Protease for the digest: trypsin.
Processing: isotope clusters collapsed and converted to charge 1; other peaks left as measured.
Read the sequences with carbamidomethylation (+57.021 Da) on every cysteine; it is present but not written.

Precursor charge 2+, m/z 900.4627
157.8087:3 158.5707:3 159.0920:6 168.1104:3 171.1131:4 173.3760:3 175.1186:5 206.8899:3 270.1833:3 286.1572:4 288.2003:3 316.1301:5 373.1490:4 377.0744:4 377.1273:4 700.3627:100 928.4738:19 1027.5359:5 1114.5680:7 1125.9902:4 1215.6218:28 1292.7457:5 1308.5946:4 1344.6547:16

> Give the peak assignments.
{"175.12": "y1 +R", "288.20": "y2 +I", "700.36": "y6", "928.47": "y8 +LD", "1027.54": "y9 +V", "1114.57": "y10 +S", "1215.62": "y11 +T", "1344.65": "y12 +E", "171.11": "b2 +GL", "270.18": "b3 +V", "286.16": "internal-VW", "316.13": "internal-WE", "159.09": "Imm-W"}

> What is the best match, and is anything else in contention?
GLVWETSVLDPEEGIR - confident, 99%

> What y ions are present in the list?
y1, y2, y6, y8, y9, y10, y11 and y12.

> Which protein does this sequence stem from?
Citrate synthase (LOC113496076, A0A7E5VS57, Trichoplusia ni), residues 79 to 94.

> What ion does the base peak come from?
That's y6 at m/z 700.3627, in other words the last 6 residues (PEEGIR), charge 1+.